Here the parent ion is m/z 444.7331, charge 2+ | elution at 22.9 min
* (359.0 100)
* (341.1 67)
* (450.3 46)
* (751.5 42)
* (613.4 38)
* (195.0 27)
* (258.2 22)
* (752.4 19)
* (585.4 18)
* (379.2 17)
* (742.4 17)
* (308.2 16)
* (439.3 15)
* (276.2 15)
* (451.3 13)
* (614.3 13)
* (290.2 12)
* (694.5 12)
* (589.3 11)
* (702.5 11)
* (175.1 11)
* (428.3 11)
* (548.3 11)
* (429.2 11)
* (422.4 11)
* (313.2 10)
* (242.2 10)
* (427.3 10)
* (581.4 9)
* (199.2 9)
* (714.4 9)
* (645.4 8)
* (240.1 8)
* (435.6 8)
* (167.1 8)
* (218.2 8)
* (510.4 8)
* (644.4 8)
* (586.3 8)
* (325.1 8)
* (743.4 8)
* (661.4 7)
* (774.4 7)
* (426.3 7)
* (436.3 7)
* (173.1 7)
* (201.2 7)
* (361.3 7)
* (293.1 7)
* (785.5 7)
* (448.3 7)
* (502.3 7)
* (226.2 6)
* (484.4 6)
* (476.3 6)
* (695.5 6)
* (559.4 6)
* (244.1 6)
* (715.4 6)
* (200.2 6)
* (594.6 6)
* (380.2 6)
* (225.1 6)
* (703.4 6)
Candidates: {"HGLAAYEK": 0.99}
Modifications: none
Matched intensity: 46%
Bond coverage: 7 of 7
Order not shown by the fragments: none
Peaks accounted for: 276.2 y2; 439.3 y3; 510.4 y4; 581.4 y5; 694.5 y6; 751.5 y7; 195.0 b2; 308.2 b3; 379.2 b4; 450.3 b5; 613.4 b6; 742.4 b7; 258.2 y2-H2O; 290.2 b3-H2O; 361.3 b4-H2O; 167.1 a2; 585.4 a6; 714.4 a7; 380.2 b4 M+1; 451.3 b5 M+1; 614.3 b6 M+1; 695.5 y6 M+1; 743.4 b7 M+1; 752.4 y7 M+1

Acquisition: The sample: organism: enrichment culture (Acetobacterium wieringae and Comamonas sp.); material: cells; medium: H2/bicarbonate minimal medium; treatment: no isoprene; time: 10 days. Digestion protease: trypsin. MS/MS on Orbitrap Fusion Lumos, fragmentation by HCD. Low-resolution MS/MS; allow 0.5 m/z on fragment masses.